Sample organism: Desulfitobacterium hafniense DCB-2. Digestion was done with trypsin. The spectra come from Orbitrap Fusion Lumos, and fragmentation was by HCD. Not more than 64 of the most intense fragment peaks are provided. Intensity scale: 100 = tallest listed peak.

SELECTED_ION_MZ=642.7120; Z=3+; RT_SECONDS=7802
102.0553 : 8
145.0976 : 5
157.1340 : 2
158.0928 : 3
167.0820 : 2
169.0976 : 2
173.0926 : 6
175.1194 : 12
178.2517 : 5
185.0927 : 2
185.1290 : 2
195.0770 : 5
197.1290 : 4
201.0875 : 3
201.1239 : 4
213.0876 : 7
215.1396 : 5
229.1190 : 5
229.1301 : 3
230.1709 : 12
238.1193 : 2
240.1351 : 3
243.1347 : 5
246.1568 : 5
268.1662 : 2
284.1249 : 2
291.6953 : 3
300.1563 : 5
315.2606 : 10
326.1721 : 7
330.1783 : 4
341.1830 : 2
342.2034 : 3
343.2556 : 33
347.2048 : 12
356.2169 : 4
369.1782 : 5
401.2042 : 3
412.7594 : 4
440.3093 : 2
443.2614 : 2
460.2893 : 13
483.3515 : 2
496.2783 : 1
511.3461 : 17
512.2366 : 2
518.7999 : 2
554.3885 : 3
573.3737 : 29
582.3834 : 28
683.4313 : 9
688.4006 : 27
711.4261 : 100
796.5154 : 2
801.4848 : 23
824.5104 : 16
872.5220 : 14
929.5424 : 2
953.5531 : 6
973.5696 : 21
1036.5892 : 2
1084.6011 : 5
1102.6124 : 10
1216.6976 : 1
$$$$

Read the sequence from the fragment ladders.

The precursor ion at m/z 642.7120 carries charge 3+, so its neutral mass is 1925.114 Da.

The y-ion series, read from the C-terminus, with a start of 19.018 (water plus a proton):
y1 175.1194: +156.1016 = R
y2 246.1568: +71.0374 = A
y3 347.2048: +101.0480 = T
y4 460.2893: +113.0845 = L/I
y5 573.3737: +113.0844 = L/I
y6 688.4006: +115.0269 = D
y7 801.4848: +113.0842 = L/I
y8 872.5220: +71.0372 = A
y9 973.5696: +101.0476 = T
y10 1102.6124: +129.0428 = E
Remaining mass between the last y ion and MH+: 823.51 = residues left unassigned

b-ion series, N-terminus onward, starting at 1.007 (a proton):
b1 343.2556: +342.2483 = L/I with the terminal +229.16
b2 440.3093: +97.0537 = P
b3 511.3461: +71.0368 = A
b4 582.3834: +71.0373 = A
b5 711.4261: +129.0427 = E
b6 824.5104: +113.0843 = L/I
b7 953.5531: +129.0427 = E

The match is the peptide [TMT6plex]-IPAAEIETALDILTAR. Its calculated mass is 1925.104 Da. The mass differences alone cannot distinguish L from I.

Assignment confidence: 0.99
Ion assignments:
- y1 +R, 175.12
- y2 +A, 246.16
- y3 +T, 347.20
- y4 +L, 460.29
- y5 +I, 573.37
- y6 +D, 688.40
- y7 +L, 801.48
- y8 +A, 872.52
- y9 +T, 973.57
- y10 +E, 1102.61
- y14+++, 496.28
- b1 +[TMT6plex]-I, 343.26
- b2 +P, 440.31
- b3 +A, 511.35
- b4 +A, 582.38
- b5 +E, 711.43
- b6 +I, 824.51
- b7 +E, 953.55
- y1-NH3, 158.09
- y2-NH3, 229.13
- y3-NH3, 330.18
- y4-NH3, 443.26
- y10-H2O, 1084.60
- b8-H2O, 1036.59
- a1, 315.26
- a3, 483.35
- a4, 554.39
- a5, 683.43
- a6, 796.52
- internal-TA-CO, 145.10
- internal-AL-CO, 157.13
- internal-PA, 169.10
- internal-TA, 173.09
- internal-AL, 185.13
- internal-LT-H2O, 197.13
- internal-AE, 201.09
- internal-LD-CO, 201.12
- internal-LT, 215.14
- internal-LD, 229.12
- internal-PAA, 240.14
- internal-EI, 243.13
- internal-ALD, 300.16
- internal-LDI, 342.20
- internal-PAAE, 369.18
- internal-TALD, 401.20
- E immonium, 102.06
- whole tag, 230.17